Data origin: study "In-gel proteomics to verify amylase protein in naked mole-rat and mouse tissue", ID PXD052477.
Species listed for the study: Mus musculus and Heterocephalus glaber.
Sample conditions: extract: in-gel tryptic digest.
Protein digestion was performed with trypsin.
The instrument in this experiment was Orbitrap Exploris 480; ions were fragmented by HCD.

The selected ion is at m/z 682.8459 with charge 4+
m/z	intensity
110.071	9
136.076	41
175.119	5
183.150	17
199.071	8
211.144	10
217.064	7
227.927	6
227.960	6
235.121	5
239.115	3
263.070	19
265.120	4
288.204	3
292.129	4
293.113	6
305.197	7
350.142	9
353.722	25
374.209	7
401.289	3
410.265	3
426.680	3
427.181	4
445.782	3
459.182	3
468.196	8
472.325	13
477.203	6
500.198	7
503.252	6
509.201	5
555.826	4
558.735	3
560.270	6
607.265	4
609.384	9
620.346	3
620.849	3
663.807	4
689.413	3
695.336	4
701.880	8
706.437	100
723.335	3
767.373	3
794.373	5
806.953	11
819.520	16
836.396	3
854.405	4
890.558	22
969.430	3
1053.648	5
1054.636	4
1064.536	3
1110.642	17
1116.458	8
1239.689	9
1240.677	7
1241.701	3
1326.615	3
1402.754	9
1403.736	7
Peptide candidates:
1) M(+15.99)DSGDGVTHTVPIYEGYALPHAILR (90%)
Calculated monoisotopic mass: 2727.3327 Da | Precursor error: +8.0 ppm | Intensity explained: 81% | Bond coverage: 15 of 24 | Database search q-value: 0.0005
Labelled peaks: 175.119: y(1), 288.204: y(2), 401.289: y(3), 472.325: y(4), 609.384: y(5), 305.197: y(5)(2+), 706.437: y(6), 353.722: y(6)(2+), 819.520: y(7), 410.265: y(7)(2+), 890.558: y(8), 445.782: y(8)(2+), 1110.642: y(10), 555.826: y(10)(2+), 1239.689: y(11), 620.346: y(11)(2+), 1402.754: y(12), 701.880: y(12)(2+), 806.953: y(14)(2+), 263.070: b(2), 509.201: b(10)(2+), 1116.458: b(11), 558.735: b(11)(2+), 607.265: b(12)(2+), 663.807: b(13)(2+), 689.413: y(6)-NH3, 199.071: b(2)-CH4SO, 500.198: b(10)-H2O(2+), 183.150: internal PI-CO, 211.144: internal PI, 235.121: internal PH, 239.115: internal TH, 265.120: internal YE-CO, 292.129: internal GYA, 293.113: internal YE, 374.209: internal PIY, 503.252: internal PIYE, 560.270: internal PIYEG, 723.335: internal PIYEGY, 110.071: immonium H, 136.076: immonium Y, 620.849: y(11)(2+) iso1